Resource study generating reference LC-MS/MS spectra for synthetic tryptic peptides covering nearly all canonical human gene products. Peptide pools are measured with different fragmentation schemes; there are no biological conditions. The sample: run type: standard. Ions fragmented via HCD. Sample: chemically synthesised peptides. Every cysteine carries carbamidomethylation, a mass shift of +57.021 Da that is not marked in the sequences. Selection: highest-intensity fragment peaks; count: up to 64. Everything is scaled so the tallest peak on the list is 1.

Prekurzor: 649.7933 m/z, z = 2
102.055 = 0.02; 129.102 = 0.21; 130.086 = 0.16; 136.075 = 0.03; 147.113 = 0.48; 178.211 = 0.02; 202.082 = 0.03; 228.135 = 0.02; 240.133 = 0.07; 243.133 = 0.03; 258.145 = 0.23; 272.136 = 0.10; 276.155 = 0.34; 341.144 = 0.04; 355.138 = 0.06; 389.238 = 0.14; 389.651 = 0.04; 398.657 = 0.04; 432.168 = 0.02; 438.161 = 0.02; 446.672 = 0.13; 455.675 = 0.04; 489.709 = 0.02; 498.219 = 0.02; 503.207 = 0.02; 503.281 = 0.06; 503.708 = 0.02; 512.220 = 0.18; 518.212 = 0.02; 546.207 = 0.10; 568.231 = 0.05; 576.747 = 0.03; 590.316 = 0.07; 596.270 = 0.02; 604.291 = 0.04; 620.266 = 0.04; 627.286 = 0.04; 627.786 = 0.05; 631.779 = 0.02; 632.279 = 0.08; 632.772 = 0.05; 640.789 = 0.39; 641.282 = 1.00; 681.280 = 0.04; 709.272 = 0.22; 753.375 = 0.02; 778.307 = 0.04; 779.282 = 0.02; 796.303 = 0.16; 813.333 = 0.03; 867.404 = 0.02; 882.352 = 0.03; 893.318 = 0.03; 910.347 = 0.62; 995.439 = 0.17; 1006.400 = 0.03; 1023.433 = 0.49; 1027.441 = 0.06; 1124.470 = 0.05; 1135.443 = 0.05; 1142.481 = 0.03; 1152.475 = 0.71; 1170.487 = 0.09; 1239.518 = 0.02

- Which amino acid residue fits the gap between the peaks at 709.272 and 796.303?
  gap=87.031; residue=serine (S); residue mass=87.032

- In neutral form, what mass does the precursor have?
  M = (m/z − 1.00728) × 2 = 1297.572 Da.

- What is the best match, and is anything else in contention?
  RDCNYSNLEK (almost certain)

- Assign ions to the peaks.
  102.055 -> Imm-E, 129.102 -> y1-H2O, 130.086 -> y1-NH3, 136.075 -> Imm-Y, 147.113 -> y1, 202.082 -> internal-SN, 228.135 -> internal-NL, 243.133 -> internal-LE, 258.145 -> y2-H2O, 272.136 -> b2, 276.155 -> y2, 355.138 -> b5 2+, 389.238 -> y3, 389.651 -> b6-H2O 2+, 398.657 -> b6 2+, 432.168 -> b3, 446.672 -> b7-H2O 2+, 455.675 -> b7 2+, 503.207 -> b8-H2O 2+, 503.281 -> y4, 503.708 -> b8-NH3 2+, 512.220 -> b8 2+, 518.212 -> a4, 546.207 -> b4, 568.231 -> b9-NH3 2+, 576.747 -> b9 2+, 590.316 -> y5, 640.789 -> precursor-H2O 2+, 641.282 -> precursor-NH3 2+, 681.280 -> a5, 709.272 -> b5, 753.375 -> y6, 778.307 -> b6-H2O, 779.282 -> b6-NH3, 796.303 -> b6, 882.352 -> a7, 893.318 -> b7-NH3, 910.347 -> b7, 995.439 -> a8, 1006.400 -> b8-NH3, 1023.433 -> b8, 1027.441 -> y8, 1124.470 -> y9-H2O, 1135.443 -> b9-NH3, 1142.481 -> y9, 1152.475 -> b9

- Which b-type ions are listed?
  b2, b3, b4, b5, b6, b7, b8 and b9.